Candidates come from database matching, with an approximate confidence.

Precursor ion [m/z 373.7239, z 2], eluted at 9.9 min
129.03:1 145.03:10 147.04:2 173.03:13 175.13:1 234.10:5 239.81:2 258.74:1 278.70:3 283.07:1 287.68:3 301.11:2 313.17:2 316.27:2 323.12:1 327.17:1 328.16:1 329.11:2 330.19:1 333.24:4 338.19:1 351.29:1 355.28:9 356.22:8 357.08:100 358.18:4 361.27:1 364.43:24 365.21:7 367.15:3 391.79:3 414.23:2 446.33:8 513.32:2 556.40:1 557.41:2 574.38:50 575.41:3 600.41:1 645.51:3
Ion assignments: y1 +K = 147.04 | y2 +S = 234.10 | y3 +V = 333.24 | y4 +L = 446.33 | y5 +Q = 574.38 | y5++ = 287.68 | y6 +A = 645.51 | b2 +TA = 173.03 | b3 +Q = 301.11 | b4 +L = 414.23 | b5 +V = 513.32 | y5-NH3 = 557.41 | y5-H2O++ = 278.70 | a2 = 145.03 | parent-H2O++ = 364.43 | y5 M+1 = 575.41
Shortlist:
#1 TAQLVSK - 0.99
Molecular formula: C32H59N9O11 | Theoretical neutral mass: 745.4334 Da | Precursor error: -0.2 ppm | Share of listed intensity explained: 46% | Order not fixed by the main ion series: none

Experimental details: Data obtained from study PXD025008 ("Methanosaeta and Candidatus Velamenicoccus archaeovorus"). Recorded for this sample: run type: fraction series; organism: Methanosaeta and Candidatus Velamenicoccus archaeovorus (enrichment culture); material: cells; medium: methanogenic medium with limonene as carbon source; extract: 10 000 S pellet (10kS cells); fraction: gel slice 01. Proteins were subjected to digestion with trypsin. Recorded with CID fragmentation (instrument: LTQ Orbitrap Velos). Expect fragment mass errors of up to 0.5 m/z.